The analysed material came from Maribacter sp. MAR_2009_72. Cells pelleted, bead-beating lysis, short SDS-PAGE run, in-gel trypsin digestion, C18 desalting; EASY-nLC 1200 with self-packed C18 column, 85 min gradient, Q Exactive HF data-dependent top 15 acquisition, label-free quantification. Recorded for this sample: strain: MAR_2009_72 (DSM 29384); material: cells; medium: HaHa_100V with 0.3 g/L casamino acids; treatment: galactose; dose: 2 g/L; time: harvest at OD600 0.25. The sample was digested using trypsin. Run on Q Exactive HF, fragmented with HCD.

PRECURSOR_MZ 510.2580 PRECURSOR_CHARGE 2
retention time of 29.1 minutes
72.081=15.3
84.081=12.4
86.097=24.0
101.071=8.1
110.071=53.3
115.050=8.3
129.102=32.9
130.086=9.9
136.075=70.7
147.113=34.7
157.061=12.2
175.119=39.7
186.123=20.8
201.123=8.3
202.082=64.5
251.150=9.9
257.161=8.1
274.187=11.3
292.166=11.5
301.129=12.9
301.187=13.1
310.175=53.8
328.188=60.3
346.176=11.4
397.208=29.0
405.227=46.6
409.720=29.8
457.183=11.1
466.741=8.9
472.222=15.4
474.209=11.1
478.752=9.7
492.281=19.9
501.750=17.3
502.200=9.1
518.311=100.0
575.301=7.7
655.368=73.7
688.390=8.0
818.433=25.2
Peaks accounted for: 72.081 (imm(V)), 86.097 (imm(L/I)), 110.071 (imm(H)), 136.075 (imm(Y)), 175.119 (y1+), 202.082 (b2+), 251.150 (internal HL), 257.161 (y2-NH3+), 274.187 (y2+), 301.129 (internal YH), 328.188 (y5++), 405.227 (y3+), 409.720 (y6++), 466.741 (y7++), 474.209 (a4+), 502.200 (b4+), 518.311 (y4+), 655.368 (y5+), 818.433 (y6+)
Peptide call: SNYHLMVR (prob. 99%)
Molecular formula: C44H70N14O12S
Theoretical neutral mass: 1018.5018 Da
Mass error: -0.4 ppm
Intensity explained: 65%
Bond coverage: 7 of 7
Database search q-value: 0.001
Observed mass: 1018.501 Da
Cleavage: one end was not made by the enzyme
Order taken from the database: none